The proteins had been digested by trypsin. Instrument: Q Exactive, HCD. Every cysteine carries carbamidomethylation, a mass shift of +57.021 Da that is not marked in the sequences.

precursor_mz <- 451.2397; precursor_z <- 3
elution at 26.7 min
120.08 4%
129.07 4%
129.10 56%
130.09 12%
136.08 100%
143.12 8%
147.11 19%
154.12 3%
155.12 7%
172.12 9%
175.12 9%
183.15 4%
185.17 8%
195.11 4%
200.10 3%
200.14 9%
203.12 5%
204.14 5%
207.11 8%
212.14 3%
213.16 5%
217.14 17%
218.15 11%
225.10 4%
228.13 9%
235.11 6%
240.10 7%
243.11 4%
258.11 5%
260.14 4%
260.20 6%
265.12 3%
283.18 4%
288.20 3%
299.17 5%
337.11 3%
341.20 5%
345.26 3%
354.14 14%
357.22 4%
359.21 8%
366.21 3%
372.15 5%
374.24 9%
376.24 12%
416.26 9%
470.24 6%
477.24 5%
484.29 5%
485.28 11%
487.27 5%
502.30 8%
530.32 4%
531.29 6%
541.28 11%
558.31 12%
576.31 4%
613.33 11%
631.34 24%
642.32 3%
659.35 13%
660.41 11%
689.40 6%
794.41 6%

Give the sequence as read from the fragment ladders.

The uncharged mass of the precursor at m/z 451.2397 (3+) is 1350.697 Da.

The y series is read from the C-terminus and starts from water plus a proton (19.018):
y1 147.11: +128.09 = K
y2 260.20: +113.09 = L/I
y3 374.24: +114.04 = N
y4 502.30: +128.06 = Q
y5 631.34: +129.04 = E
y6 794.41: +163.07 = Y
Going from the last y ion to the whole peptide (MH+): 557.29 = an unresolved gap

Reading the b ions from the N-terminus, with a proton (1.007) as the start:
b2 260.14: +259.13 = possibly K + M (order not shown)
b3 359.21: +99.07 = V
b4 487.27: +128.06 = Q
b5 558.31: +71.04 = A

These steps get as far as [gap 259.13]VQAYEQNLK, leaving the gaps open. Leu and Ile weigh the same, so both are written L.

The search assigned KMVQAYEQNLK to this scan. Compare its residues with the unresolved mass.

KM accounts for the 259.13 gap (calc. 259.135).
Peptide mass: 1350.697 Da (calculated).

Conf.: 99%
Ions assigned: {"147.11": "y1", "260.20": "y2", "374.24": "y3", "502.30": "y4", "631.34": "y5", "794.41": "y6", "260.14": "b2", "359.21": "b3", "487.27": "b4", "558.31": "b5", "129.10": "y1-H2O", "130.09": "y1-NH3", "357.22": "y3-NH3", "484.29": "y4-H2O", "485.28": "y4-NH3", "613.33": "y5-H2O", "341.20": "b3-H2O", "470.24": "b4-NH3", "541.28": "b5-NH3", "200.10": "int QA", "200.14": "int VQ-CO", "207.11": "int AY-CO", "228.13": "int VQ", "235.11": "int AY", "240.10": "int EQ-H2O", "243.11": "int QN", "258.11": "int EQ", "299.17": "int VQA", "354.14": "int EQN-H2O", "372.15": "int EQN", "136.08": "Imm-Y"}